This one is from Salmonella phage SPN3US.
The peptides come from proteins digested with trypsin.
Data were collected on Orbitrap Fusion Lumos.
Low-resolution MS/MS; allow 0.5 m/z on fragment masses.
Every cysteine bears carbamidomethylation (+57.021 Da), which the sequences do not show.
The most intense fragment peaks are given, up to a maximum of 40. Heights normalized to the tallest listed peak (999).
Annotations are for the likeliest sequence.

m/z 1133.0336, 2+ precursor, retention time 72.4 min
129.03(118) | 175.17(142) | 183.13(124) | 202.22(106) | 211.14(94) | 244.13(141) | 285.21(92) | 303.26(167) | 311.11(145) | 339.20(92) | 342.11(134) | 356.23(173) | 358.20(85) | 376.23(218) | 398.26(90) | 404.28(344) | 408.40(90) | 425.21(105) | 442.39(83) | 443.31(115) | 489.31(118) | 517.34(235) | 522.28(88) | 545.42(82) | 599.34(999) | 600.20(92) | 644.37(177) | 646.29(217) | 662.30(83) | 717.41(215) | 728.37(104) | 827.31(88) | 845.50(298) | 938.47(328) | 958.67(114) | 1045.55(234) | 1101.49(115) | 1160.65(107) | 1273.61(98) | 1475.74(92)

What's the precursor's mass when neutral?
With 1.00728 as the proton mass, (m/z − 1.00728) × 2 = 2264.053 Da.

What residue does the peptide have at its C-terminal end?
It is arginine (R).

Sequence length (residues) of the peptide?
It has 21 residues.

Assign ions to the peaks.
y3+ at 404.28, y7+ at 845.50, y4+ at 517.34, y9+ at 1045.55, y5+ at 646.29, y6+ at 717.41, b7-H2O+ at 644.37, y2+ at 303.26, y1+ at 175.17, b4-H2O+ at 342.11, b5-H2O+ at 443.31, y8+ at 958.67, y10+ at 1160.65, y11+ at 1273.61, y2-H2O+ at 285.21, y13+ at 1475.74, b7+ at 662.30

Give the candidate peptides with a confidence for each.
SANSTNSQSDLDSIQAEITQR
Probability: 99%